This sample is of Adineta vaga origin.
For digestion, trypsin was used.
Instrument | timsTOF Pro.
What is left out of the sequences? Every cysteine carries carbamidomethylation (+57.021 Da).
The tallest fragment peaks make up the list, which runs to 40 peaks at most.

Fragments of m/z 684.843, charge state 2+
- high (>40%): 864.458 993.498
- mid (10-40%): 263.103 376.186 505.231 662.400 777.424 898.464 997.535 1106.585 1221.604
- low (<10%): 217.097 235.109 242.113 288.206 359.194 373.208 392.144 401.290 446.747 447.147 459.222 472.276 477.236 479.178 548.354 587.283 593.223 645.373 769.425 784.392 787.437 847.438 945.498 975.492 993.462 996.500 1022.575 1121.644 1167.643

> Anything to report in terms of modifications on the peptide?
No, there is none to report.

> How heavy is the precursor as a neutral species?
The value is 1367.671 Da, the product of (m/z − 1.00728) and 2.

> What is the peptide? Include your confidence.
1. FDIESDNFLLR | 99%

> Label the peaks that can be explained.
235.11,a2
263.10,b2
288.21,y2
376.19,b3
401.29,y3
477.24,a4
505.23,b4
548.35,y4
645.37,y5-NH3
662.40,y5
777.42,y6
847.44,y7-NH3
864.46,y7
975.49,y8-H2O
993.50,y8
1106.59,y9
1221.60,y10
Probable co-eluting peptide: TTGIVEINFTFK (2+, m/z 685.37): b4 373.21, b5 472.28, y6 769.43, y7 898.46, y8 997.54, y10 1167.64